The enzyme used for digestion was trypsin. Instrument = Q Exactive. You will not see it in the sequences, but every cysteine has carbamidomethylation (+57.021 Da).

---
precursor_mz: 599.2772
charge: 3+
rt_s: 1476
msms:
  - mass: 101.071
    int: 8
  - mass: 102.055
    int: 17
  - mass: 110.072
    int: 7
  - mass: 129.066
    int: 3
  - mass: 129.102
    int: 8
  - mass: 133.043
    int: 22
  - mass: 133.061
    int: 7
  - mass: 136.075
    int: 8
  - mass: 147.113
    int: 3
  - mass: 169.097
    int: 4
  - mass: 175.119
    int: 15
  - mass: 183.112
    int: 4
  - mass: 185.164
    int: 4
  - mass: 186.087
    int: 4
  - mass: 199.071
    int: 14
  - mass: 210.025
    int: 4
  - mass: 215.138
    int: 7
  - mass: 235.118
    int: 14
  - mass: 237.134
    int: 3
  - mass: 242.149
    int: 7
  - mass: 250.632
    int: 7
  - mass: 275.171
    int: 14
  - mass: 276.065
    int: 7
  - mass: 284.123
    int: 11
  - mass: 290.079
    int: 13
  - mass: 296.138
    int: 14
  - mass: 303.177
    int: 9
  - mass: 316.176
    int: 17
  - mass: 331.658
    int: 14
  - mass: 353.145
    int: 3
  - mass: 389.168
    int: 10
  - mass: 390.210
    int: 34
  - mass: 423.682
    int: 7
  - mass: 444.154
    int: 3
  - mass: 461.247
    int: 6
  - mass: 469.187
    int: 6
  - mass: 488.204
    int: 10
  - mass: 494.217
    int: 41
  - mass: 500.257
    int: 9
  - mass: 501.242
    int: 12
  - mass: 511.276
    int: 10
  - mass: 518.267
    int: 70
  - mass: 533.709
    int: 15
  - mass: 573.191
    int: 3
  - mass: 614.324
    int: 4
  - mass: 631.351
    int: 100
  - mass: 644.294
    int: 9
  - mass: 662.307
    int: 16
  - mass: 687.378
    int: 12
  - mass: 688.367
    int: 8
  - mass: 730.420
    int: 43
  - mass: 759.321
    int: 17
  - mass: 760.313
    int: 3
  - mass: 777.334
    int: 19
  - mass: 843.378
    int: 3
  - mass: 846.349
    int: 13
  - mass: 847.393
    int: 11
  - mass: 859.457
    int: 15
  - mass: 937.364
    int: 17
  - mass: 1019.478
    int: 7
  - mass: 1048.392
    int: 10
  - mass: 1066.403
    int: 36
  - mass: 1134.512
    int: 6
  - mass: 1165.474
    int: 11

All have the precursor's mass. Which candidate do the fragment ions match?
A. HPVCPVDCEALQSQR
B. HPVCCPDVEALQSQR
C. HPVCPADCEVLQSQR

HPVCPADCEVLQSQR, candidate C.

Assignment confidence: 0.99
Peak labels: 631.351 = y5 | 518.267 = y4 | 730.420 = y6 | 494.217 = b4 | 1066.403 = b9 | 390.210 = y3 | 133.043 = immonium C(cam) | 777.334 = b7 | 759.321 = b7-H2O | 102.055 = immonium E | 937.364 = b8 | 316.176 = y5 2+ | 662.307 = b6 | 175.119 = y1 | 859.457 = y7 | 533.709 = b9 2+ | 331.658 = b6 2+ | 296.138 = b5 2+ | 235.118 = b2 | 290.079 = internal-CE | 501.242 = y4-NH3 | 284.123 = internal-PAD | 1165.474 = b10 | 1048.392 = b9-H2O | 389.168 = b7 2+ | 500.257 = y4-H2O | 303.177 = y2 | 644.294 = b6-H2O | 101.071 = immonium Q | 250.632 = y4-H2O 2+ | 110.072 = immonium H | 242.149 = internal-LQ | 276.065 = internal-DC | 1134.512 = y9 | 469.187 = b8 2+ | 169.097 = internal-PA | 614.324 = y5-NH3 | 444.154 = internal-CPAD